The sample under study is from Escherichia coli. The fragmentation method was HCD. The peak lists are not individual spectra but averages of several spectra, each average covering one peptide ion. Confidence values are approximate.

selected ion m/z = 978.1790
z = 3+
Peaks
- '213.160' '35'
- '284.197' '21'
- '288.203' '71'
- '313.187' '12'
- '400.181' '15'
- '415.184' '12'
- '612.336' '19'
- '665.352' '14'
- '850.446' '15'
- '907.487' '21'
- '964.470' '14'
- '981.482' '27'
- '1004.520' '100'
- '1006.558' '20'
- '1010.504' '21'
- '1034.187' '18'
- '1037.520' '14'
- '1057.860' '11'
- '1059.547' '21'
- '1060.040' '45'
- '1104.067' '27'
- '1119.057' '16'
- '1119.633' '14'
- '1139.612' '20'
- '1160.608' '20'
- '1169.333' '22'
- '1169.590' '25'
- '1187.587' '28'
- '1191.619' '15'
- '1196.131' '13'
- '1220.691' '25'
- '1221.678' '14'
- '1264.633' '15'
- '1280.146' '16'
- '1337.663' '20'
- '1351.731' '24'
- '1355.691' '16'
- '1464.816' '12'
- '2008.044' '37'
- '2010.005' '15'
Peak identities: {"665.35": "y5", "907.49": "y7 +NK", "1006.56": "y8 +V", "1119.63": "y9 +L", "1220.69": "y10 +T", "1351.73": "y11 +M", "1464.82": "y12 +L", "2008.04": "y17", "1004.52": "y17^2", "1104.07": "y19^2 +AQ", "1160.61": "y20^2 +L", "1196.13": "y21^2 +A", "213.16": "b2 +VL", "284.20": "b3 +A", "1059.55": "y18-H2O^2", "1060.04": "y18-NH3^2", "313.19": "int LAQ", "415.18": "int PTTD", "1221.68": "y10 13C"}
Peptide call: VLAEQ(deam)ALAQPTTDELMTLVNKFIEEK (95%)
Modifications: deamidation on Q5; Chemical formula: C130H214N30O44S; Calculated monoisotopic mass: 2931.5151 Da; Explained intensity: 53%; Cleavages seen: 13 of 25; Taxon: Escherichia coli; Order not fixed by the main ion series: V1-L2, E4-Q5, A8-Q9, P10-E14, N20-K21, F22-K26